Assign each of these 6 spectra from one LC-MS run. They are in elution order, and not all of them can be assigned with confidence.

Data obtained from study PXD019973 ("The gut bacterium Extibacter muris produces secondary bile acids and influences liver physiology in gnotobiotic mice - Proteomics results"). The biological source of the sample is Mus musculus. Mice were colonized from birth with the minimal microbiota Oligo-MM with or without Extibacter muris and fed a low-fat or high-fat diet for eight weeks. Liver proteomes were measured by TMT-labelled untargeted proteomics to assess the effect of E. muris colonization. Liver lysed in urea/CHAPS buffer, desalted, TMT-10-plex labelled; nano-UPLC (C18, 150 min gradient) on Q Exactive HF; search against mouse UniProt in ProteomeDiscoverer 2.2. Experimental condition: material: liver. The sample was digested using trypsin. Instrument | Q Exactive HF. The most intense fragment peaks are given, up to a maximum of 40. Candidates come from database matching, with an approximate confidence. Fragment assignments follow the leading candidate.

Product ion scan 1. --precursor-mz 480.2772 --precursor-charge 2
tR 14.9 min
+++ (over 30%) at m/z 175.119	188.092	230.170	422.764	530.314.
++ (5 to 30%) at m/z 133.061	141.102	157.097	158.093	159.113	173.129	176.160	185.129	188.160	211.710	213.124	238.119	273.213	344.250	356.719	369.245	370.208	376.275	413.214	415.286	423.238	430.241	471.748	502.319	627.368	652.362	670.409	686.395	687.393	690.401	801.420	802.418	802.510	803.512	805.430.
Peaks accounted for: 175.119 [y1 +R] | 430.241 [y4 +PSA] | 422.764 [y6++ +GK[+229.1629]] | 530.314 [b3 +DGK[+229.1629]] | 627.368 [b4 +P] | 158.093 [y1-NH3] | 413.214 [y4-NH3] | 502.319 [a3] | 230.170 [whole tag]
Candidate sequences:
#1 DGK[+229.1629]PSAR | fairly high, 90%
Formula: C37[13C]4H71N12[15N]O13
Bond coverage: 4 of 6
Protein's organism: Mus musculus
Measured neutral mass: 958.540 Da
Order not shown by the fragments: G2-K3, S5-A6

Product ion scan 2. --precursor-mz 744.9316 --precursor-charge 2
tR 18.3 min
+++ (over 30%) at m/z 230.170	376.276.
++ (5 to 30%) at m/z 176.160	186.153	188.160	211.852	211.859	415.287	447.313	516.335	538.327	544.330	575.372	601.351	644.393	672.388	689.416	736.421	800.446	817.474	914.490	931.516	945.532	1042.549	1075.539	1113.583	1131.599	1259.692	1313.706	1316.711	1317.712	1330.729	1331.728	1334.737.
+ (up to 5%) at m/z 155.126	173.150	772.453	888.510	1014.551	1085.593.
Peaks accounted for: 376.276 [y1 +K[+229.1629]] | 447.313 [y2 +A] | 575.372 [y3 +Q] | 689.416 [y4 +N] | 817.474 [y5 +Q] | 888.510 [y6 +A] | 945.532 [y7 +G] | 1131.599 [y9 +GE] | 415.287 [b2 +K[+229.1629]G] | 544.330 [b3 +E] | 601.351 [b4 +G] | 672.388 [b5 +A] | 800.446 [b6 +Q] | 914.490 [b7 +N] | 1042.549 [b8 +Q] | 1113.583 [b9 +A] | 516.335 [a3] | 644.393 [a5] | 772.453 [a6] | 1014.551 [a8] | 1085.593 [a9] | 736.421 [precursor-NH3++] | 230.170 [whole tag]
Candidate sequences:
#1 K[+229.1629]GEGAQNQAK[+229.1629] | fairly high, 90%
#2 [+229.1629]-KGEGAQNQAK[+229.1629] | very low, 10%
These differ only in where the modification sits.
Formula: C57[13C]8H111N17[15N]2O20
Bond coverage: 9 of 9
Protein's organism: Mus musculus
Measured neutral mass: 1487.849 Da
Order not shown by the fragments: none

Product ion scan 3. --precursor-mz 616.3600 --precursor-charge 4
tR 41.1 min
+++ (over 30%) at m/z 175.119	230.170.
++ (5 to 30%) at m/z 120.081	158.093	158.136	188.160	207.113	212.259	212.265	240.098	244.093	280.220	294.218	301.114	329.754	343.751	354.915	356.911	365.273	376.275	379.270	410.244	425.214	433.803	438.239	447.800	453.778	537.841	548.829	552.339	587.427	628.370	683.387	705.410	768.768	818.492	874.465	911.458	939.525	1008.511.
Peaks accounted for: 175.119 [y1 +R] | 911.458 [y9] | 1008.511 [y10 +P] | 683.387 [y11++ +K[+229.1629]] | 587.427 [b1 +[+229.1629]-K[+229.1629]] | 294.218 [b1++] | 343.751 [b2++ +V] | 379.270 [b3++ +A] | 447.800 [b4++ +H] | 548.829 [b6++ +SD] | 628.370 [b12+++] | 158.093 [y1-NH3] | 120.081 [F immonium] | 230.170 [whole tag]
Candidate sequences:
#1 [+229.1629]-K[+229.1629]VAHSDK[+229.1629]PGSTSAVSFR with an M+1 precursor | high, 99%
Formula: C100[13C]12H184N27[15N]3O31
Bond coverage: 9 of 16
Protein's organism: Mus musculus
Measured neutral mass: 2461.411 Da (M+1 peak)
Order not shown by the fragments: S5-D6, G9-S12, A13-F16

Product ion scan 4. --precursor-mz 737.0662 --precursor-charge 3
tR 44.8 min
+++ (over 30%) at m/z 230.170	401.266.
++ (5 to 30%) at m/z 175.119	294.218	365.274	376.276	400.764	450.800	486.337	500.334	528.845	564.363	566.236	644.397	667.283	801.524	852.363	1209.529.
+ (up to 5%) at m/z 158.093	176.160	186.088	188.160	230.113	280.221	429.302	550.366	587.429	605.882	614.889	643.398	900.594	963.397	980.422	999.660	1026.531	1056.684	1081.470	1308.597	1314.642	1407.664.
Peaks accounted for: -
Candidate sequences: not identified
Measured neutral mass: 2208.177 Da

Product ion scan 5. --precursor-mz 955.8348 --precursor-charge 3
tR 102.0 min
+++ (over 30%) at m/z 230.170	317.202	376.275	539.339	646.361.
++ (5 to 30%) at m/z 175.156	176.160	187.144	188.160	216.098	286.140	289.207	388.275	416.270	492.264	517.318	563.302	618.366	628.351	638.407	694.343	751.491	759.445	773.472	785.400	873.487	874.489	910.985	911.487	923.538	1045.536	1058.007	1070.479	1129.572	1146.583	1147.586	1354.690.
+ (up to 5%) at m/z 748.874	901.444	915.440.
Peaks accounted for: 376.275 [y1 +K[+229.1629]] | 539.339 [y2 +Y] | 638.407 [y3 +V] | 751.491 [y4 +I] | 910.985 [y14++] | 317.202 [b1 +[+229.1629]-S] | 416.270 [b2 +V] | 517.318 [b3 +T] | 646.361 [b4 +E] | 759.445 [b5 +L] | 873.487 [b6 +N] | 1045.536 [b8 +GD] | 1146.583 [b9 +T] | 628.351 [b4-H2O] | 289.207 [a1] | 388.275 [a2] | 618.366 [a4] | 216.098 [int. TN] | 230.170 [whole tag] | 874.489 [b6 isotope] | 911.487 [y14++ isotope] | 1147.586 [b9 isotope]
Candidate sequences:
#1 [+229.1629]-SVTELNGDTITNTMTLGDIVYK[+229.1629] and a sodium ion in place of a proton (+21.982 Da), position not fixed by the fragments | fairly high, 90%
Protein's organism: Mus musculus
Measured neutral mass: 2864.483 Da

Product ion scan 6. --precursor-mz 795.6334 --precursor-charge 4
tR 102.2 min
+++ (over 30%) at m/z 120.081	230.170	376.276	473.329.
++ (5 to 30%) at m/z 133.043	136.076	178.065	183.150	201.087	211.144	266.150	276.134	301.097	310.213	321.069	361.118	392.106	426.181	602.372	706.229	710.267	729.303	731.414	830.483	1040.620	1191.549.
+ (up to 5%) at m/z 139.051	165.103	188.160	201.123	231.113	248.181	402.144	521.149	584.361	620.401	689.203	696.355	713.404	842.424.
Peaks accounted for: 376.276 [y1 +K[+229.1629]] | 473.329 [y2 +P] | 602.372 [y3 +E] | 731.414 [y4 +E] | 830.483 [y5 +V] | 1040.620 [y7 +PL] | 321.069 [b2 +C[+57.0215]C[+57.0215]] | 392.106 [b3 +A] | 521.149 [b4 +E] | 706.229 [b6 +AN] | 584.361 [y3-H2O] | 713.404 [y4-H2O] | 689.203 [b6-NH3] | 133.043 [a1] | 183.150 [int. PL-CO] | 201.087 [int. AE] | 201.123 [int. TV] | 211.144 [int. PL] | 266.150 [int. PPA] | 276.134 [int. FQ] | 310.213 [int. PLV] | 361.118 [int. C[+57.0215]AE] | 426.181 [int. PPAC[+57.0215]] | 120.081 [F immonium] | 136.076 [Y immonium] | 230.170 [whole tag]
Candidate sequences:
#1 C[+57.0215]C[+57.0215]AEANPPAC[+57.0215]YGTVLAEFQPLVEEPK[+229.1629] | fairly high, 90%
Formula: C136[13C]4H216N33[15N]O44S3
Bond coverage: 10 of 25
Protein's organism: Mus musculus
Measured neutral mass: 3178.504 Da
Order not shown by the fragments: A5-N6, P7-Q19, P20-L21